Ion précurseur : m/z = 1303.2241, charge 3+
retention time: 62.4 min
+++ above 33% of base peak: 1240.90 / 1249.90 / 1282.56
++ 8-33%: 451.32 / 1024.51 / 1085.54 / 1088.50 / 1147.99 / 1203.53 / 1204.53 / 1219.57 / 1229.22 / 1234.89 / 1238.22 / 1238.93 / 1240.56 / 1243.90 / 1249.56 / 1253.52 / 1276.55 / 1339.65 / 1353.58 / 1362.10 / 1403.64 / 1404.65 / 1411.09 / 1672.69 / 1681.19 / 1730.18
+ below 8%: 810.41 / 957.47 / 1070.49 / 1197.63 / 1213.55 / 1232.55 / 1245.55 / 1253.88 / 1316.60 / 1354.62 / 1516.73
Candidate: (+304.21)-GGYNNFQC(+57.02)S(+79.97)NENNNEQHITVDNTC(+57.02)M(+15.99)DK(+304.21)
P(correct): 90%
Modifications: a TMTpro tag on the N-terminus, carbamidomethylation on C8, phosphorylation on S9, carbamidomethylation on C24, oxidation on M25 and a TMTpro tag on K27
Calculated mass: 3906.6530 Da
Intensity explained: 27%
Bonds covered: 8 of 26
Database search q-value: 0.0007
From protein: K Homology domain-containing protein (PF3D7_1359600, A0A5K1K8U0)
Protein positions: 887-913
Neutral mass: 3906.650 Da
Order taken from the database: G1-N5, C8-H17, T19-V20, N22-D26
Peak labels: 451.32 (y1+), 810.41 (b5+), 957.47 (b6+), 1024.51 (y6-CH4SO+), 1070.49 (y6-H2O+), 1085.54 (b7+), 1088.50 (y6+), 1203.53 (y7+), 1204.53 (y7+ M+1), 1339.65 (y9-CH4SO+), 1403.64 (y9+), 1404.65 (y9+ M+1), 1516.73 (y10+)

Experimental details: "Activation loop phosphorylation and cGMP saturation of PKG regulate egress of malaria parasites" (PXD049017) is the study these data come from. Sample species: Plasmodium falciparum 3D7. The sample: strain: 3D7; material: schizonts; treatment: compound 2 for 2 h then washout for 15 min; extract: phosphopeptides (SMOAC TiO2 and Fe-NTA), high pH reversed-phase fraction; tmt mix: PKG-GFP control, pkg T695A and pkg T695E lines (rapamycin treated), 3 biological x 2 technical replicates; fraction: 4. The digest was prepared with trypsin. Mass spectrometer Orbitrap Eclipse, fragmentation CID.